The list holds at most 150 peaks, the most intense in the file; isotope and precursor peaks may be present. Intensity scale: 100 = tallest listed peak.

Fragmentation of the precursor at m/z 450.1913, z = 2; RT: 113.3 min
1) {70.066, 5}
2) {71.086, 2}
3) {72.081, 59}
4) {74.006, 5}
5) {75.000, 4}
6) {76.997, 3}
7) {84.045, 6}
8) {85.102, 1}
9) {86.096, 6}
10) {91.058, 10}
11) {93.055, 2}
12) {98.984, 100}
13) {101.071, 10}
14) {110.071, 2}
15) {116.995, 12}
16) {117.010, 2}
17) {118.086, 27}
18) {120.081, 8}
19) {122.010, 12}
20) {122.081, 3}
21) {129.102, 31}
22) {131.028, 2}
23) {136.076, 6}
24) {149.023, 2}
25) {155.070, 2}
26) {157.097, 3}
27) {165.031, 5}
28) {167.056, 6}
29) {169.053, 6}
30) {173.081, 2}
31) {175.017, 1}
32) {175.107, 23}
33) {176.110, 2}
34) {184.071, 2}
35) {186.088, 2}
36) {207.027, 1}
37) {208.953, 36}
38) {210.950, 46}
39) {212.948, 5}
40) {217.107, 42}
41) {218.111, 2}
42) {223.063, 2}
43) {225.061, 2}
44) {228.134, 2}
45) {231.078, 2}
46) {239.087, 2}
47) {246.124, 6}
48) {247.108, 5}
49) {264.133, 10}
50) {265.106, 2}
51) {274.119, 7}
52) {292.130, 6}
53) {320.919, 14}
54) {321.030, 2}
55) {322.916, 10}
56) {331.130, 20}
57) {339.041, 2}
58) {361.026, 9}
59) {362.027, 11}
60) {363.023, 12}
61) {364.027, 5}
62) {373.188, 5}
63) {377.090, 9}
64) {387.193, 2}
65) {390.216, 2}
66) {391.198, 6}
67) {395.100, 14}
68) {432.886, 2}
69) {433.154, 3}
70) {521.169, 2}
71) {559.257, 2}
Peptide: QYVQGC(+45.99)GV
Assignment confidence: fairly high
Close rivals: n/a
Formula: C37H58N10O12S2 | Precursor error: +0.4 ppm | Explained intensity: 25% | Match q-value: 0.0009 | Source protein: Lysozyme C (LYZ, P61626)
Fragment annotation:
118.086	y1
175.107	y2
292.130	b2
391.198	b3
157.097	y2-H2O
274.119	b2-H2O
373.188	b3-H2O
559.257	b5-NH3
101.071	a1
264.133	a2
72.081	immonium V
84.045	immonium Q-NH3
136.076	immonium Y
176.110	y2 M+1

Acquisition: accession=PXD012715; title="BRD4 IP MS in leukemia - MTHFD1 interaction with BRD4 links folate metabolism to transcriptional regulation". The biological source of the sample is Homo sapiens. The sample: strain: MV4-11; material: nuclear extract of leukemia cells; treatment: anti-BRD4 pull-down; extract: BRD4 immunopurification, on-bead digest. The proteins had been digested by trypsin. Mass spectrometer: Q Exactive. Fragmentation method: HCD.